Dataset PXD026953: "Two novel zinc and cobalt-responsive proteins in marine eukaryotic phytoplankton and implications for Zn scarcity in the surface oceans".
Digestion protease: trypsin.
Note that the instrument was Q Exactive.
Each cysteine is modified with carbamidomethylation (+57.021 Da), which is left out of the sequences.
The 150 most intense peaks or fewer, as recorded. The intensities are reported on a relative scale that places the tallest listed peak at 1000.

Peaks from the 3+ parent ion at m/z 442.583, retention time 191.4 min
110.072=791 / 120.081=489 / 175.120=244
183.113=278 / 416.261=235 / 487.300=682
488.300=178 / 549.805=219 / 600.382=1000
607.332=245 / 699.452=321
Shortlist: {"LNFDHVLAGALR": "99%"}
Formula: C60H96N18O16; Share of listed intensity explained: 89%; Bonds covered: 6 of 11; Protein: Solute-binding protein family 5 domain-containing protein (THAPSDRAFT_bd938, B8LEL7); Observed mass: 1324.727 Da; Residues the ladder does not order: L1-N2, F3-H5, G9-L11
Assignments: 600.382 y6+; 110.072 Imm-H; 487.300 y5+; 120.081 Imm-F; 699.452 y7+; 175.120 y1+; 416.261 y4+; 549.805 y10++; 488.300 y5+ isotope